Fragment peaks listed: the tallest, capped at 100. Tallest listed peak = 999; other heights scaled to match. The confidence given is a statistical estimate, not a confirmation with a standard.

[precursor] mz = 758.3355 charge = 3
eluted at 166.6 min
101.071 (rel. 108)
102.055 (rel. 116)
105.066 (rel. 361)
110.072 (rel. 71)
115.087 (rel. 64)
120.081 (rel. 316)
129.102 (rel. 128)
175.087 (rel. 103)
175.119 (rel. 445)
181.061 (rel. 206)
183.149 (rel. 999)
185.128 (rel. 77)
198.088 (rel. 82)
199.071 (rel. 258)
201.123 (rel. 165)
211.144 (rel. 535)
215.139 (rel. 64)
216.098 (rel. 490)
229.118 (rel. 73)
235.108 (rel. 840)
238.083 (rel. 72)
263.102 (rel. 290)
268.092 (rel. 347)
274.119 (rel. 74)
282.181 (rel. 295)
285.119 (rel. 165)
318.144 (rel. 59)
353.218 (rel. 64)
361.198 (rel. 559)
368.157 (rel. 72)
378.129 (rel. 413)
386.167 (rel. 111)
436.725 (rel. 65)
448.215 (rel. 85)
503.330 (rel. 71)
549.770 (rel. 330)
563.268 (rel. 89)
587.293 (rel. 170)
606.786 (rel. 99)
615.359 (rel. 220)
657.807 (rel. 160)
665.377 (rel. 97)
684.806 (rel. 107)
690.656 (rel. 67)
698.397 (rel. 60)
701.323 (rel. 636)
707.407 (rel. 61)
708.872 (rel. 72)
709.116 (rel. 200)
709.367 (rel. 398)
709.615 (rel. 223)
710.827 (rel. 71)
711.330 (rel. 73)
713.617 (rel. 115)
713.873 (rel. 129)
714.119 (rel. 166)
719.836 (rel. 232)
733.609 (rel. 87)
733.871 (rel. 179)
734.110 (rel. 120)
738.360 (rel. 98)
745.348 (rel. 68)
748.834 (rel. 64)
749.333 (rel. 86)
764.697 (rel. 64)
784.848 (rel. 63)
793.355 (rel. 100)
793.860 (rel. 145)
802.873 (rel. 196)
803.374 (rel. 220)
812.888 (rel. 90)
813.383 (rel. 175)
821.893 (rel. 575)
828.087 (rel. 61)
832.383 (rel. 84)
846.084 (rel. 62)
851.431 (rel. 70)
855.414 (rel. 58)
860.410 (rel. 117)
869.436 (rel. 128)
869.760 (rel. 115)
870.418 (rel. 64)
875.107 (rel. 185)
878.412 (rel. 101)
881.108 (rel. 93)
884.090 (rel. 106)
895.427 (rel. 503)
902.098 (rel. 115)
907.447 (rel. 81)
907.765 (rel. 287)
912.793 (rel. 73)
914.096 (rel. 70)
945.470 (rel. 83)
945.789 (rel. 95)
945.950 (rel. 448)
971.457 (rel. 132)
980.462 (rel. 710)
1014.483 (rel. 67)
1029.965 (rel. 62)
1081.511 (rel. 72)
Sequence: SQS(ph)TFQLSSEPEREPEWR
Chance of being right: 98%
PTMs: phosphorylation on S3
Share of listed intensity explained: 36%
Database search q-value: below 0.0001
Stretches of unproven order: S1-Q2, Q6-L7, S9-E10, P11-E12, R13-E14, P15-E16
Marked peaks: 101.071 is immonium Q, 102.055 is immonium E, 120.081 is immonium F, 175.119 is y1, 198.088 is b2-H2O, 199.071 is b2-NH3, 216.098 is b2, 285.119 is b3-H3PO4, 361.198 is y2, 386.167 is b4-H3PO4, 436.725 is y6++, 549.770 is y8++, 587.293 is y4, 657.807 is y10++, 701.323 is y11++, 812.888 is y13-H2O++, 813.383 is y13-NH3++, 821.893 is y13++, 855.414 is y6-NH3, 895.427 is y14++, 945.950 is y15++, 980.462 is y16-H3PO4++, 1081.511 is y8-NH3

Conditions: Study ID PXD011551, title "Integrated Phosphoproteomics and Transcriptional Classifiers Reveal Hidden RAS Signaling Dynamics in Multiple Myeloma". The material is from Homo sapiens. Conditions of this sample: health: multiple myeloma; strain: MM.1S; extract: phosphopeptide enrichment (Fe3+-IMAC). Digested with trypsin. Fragmentation was carried out by HCD, with Q Exactive Plus as the instrument.